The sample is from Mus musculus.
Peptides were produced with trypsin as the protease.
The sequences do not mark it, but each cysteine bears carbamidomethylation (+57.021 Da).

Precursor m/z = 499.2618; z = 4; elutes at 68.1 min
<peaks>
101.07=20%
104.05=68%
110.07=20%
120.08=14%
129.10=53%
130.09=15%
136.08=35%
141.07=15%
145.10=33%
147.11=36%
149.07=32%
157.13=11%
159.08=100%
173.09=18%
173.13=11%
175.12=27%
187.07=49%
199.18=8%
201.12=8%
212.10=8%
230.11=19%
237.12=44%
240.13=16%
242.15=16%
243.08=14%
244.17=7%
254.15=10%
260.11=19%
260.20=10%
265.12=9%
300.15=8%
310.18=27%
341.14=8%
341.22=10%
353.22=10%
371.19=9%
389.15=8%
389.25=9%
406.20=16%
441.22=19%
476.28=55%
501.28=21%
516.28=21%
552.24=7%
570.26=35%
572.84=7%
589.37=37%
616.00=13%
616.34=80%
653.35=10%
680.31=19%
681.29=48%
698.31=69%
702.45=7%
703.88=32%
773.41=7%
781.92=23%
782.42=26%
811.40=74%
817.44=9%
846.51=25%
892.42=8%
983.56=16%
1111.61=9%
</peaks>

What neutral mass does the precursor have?
It comes to 1993.018 Da, via (m/z − 1.00728) × 4.

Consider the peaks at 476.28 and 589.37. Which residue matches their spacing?
The residue mass of leucine or isoleucine (L/I) is 113.08, which matches the gap of 113.09.

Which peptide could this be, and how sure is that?
#1 MQTAGVTGHQHGSILSTLR 99%

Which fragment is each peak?
101.07 Imm-Q, 104.05 Imm-M, 110.07 Imm-H, 175.12 y1, 212.10 TAG-H2O internal, 230.11 TAG internal, 243.08 b2-NH3, 260.11 b2, 389.25 y3, 476.28 y4, 589.37 y5, 616.34 y11-NH3 2+, 653.35 y12 2+, 702.45 y6, 703.88 y13 2+, 773.41 y15-NH3 2+, 781.92 y15 2+, 782.42 y15 2+ iso1, 817.44 y16 2+, 846.51 y8, 983.56 y9, 1111.61 y10

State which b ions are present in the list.
b2.

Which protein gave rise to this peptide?
Mitochondrial coenzyme A transporter SLC25A42 (Slc25a42, Q8R0Y8), residues 254 to 272.

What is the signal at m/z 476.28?
Peak at m/z 476.28, assigned y4: the last 4 residues (STLR), charge 1+.

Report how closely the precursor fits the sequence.
Referenced to the computed m/z of 499.2614, the error is +0.9 ppm.